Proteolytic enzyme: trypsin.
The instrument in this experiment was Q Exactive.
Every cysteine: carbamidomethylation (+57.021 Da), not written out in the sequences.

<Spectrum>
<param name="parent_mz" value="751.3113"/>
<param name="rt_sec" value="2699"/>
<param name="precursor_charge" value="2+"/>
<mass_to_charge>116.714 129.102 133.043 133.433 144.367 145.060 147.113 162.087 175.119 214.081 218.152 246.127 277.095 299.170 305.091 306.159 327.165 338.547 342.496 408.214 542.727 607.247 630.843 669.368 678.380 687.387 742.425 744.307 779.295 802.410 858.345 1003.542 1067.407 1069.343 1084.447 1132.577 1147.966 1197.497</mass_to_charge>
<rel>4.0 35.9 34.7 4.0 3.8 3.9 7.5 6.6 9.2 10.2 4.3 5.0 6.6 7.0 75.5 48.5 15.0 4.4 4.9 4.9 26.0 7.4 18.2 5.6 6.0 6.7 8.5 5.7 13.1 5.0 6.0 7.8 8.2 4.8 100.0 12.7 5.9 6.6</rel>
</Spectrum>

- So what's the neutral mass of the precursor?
  The value is 1500.608 Da, the product of (m/z − 1.00728) and 2.

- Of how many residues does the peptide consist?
  A total of 13 residues.

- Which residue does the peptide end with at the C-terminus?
  Arginine, symbol R.

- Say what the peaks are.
  y(1) +R at 175.119 | y(2) +M at 306.159 | y(5) +GED at 607.247 | y(6) +H at 744.307 | y(7) +N at 858.345 | y(9) +PE at 1084.447 | y(9)²⁺ at 542.727 | b(2) +SG at 145.060 | b(3) +C at 305.091 | a(3) at 277.095 | immonium C(cam) at 133.043

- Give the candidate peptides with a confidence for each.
  SGCIPENHGEDMR 99%

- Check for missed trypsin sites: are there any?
  No.

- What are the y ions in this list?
  y1, y2, y5, y6, y7 and y9.